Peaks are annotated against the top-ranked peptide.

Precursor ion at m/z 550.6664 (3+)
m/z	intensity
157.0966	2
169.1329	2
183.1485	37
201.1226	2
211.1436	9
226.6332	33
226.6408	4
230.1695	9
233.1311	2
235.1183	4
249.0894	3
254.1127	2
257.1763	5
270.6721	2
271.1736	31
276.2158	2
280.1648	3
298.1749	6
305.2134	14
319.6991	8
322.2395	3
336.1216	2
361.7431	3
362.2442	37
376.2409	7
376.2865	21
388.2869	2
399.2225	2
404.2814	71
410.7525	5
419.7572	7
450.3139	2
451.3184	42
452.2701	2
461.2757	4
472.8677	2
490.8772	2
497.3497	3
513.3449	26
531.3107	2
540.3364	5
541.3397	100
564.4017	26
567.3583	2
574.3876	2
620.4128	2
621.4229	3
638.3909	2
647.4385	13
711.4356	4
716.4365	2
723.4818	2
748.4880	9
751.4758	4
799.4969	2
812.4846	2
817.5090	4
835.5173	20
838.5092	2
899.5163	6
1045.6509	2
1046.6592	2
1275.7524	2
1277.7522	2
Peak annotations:
- 451.3184: y1 +K[TMTpro]
- 564.4017: y2 +I
- 711.4356: y3 +M[Oxidation]
- 812.4846: y4 +T
- 899.5163: y5 +S
- 404.2814: b1 +[TMTpro]-V
- 541.3397: b2 +H
- 271.1736: b2(2+)
- 638.3909: b3 +P
- 319.6991: b3(2+)
- 751.4758: b4 +I
- 376.2409: b4(2+)
- 838.5092: b5 +S
- 419.7572: b5(2+)
- 647.4385: y3-CH4SO
- 748.4880: y4-CH4SO
- 835.5173: y5-CH4SO
- 1045.6509: y7-CH4SO
- 410.7525: b5-H2O(2+)
- 461.2757: b6-H2O(2+)
- 376.2865: a1
- 513.3449: a2
- 723.4818: a4
- 183.1485: int. PI-CO
- 201.1226: int. IS
- 211.1436: int. PI
- 235.1183: int. HP
- 249.0894: int. TM[Oxidation]
- 280.1648: int. PIS-H2O
- 298.1749: int. PIS
- 336.1216: int. STM[Oxidation]
- 399.2225: int. PIST
- 305.2134: intact tag
- 1046.6592: y7-CH4SO 13C
Match: [TMTpro]-VHPISTM[Oxidation]IK[TMTpro]
Posterior probability: 0.99
Modified residues: a TMTpro tag on the N-terminus, oxidation on M7 and a TMTpro tag on K9
Calculated monoisotopic mass: 1648.9831 Da
Error: -3.5 ppm
Intensity explained: 77%
Bond coverage: 8 of 8
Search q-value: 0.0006
Protein: L-lactate dehydrogenase A chain (Ldha, P06151)
Residues: 270-278
Order not fixed by the main ion series: none

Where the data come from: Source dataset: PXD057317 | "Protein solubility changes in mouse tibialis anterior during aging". Sample source (organism): Mus musculus. The sample: material: tibialis anterior muscle; fraction: 30. The enzyme used for digestion was trypsin. Instrument: Orbitrap Exploris 480 (fragmentation by HCD).